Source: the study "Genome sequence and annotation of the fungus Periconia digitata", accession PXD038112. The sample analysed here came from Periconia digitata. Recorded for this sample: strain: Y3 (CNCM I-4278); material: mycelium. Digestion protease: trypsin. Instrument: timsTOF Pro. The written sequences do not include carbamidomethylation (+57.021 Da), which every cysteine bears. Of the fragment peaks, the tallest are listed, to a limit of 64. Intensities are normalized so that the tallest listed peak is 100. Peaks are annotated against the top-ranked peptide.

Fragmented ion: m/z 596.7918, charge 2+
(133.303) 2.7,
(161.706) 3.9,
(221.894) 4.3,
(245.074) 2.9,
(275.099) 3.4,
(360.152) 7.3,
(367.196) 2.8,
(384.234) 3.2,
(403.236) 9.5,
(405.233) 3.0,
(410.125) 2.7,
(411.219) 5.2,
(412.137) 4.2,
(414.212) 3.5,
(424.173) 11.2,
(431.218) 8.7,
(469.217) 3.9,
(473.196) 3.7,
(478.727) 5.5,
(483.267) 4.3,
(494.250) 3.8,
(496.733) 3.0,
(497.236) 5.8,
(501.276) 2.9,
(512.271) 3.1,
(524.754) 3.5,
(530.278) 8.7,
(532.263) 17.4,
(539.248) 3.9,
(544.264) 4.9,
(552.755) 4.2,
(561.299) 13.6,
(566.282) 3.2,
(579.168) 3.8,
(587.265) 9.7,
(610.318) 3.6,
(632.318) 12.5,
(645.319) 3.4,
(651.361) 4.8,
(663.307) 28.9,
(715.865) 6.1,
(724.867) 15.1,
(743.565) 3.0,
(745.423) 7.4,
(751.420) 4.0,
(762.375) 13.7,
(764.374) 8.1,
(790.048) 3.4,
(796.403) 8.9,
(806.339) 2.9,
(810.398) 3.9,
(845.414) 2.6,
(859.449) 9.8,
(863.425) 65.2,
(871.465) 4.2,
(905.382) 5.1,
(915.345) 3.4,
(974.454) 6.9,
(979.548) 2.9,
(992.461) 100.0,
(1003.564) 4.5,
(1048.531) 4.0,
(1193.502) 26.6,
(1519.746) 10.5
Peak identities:
m/z 245.074: int ED
m/z 431.218: b4
m/z 496.733: y8(2+)
m/z 512.271: b5-18
m/z 530.278: b5
m/z 532.263: y4
m/z 663.307: y5
m/z 762.375: y6
m/z 845.414: y7-18
m/z 863.425: y7
m/z 905.382: b8
m/z 974.454: y8-18
m/z 992.461: y8
Proposed sequence: TVETVMEDIR
Assignment confidence: 99%
Modifications: none; Elemental formula: C49H85N13O19S; Precursor mass error: -9.6 ppm; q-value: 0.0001; Taxon: Periconia digitata; Measured neutral mass: 1191.569 Da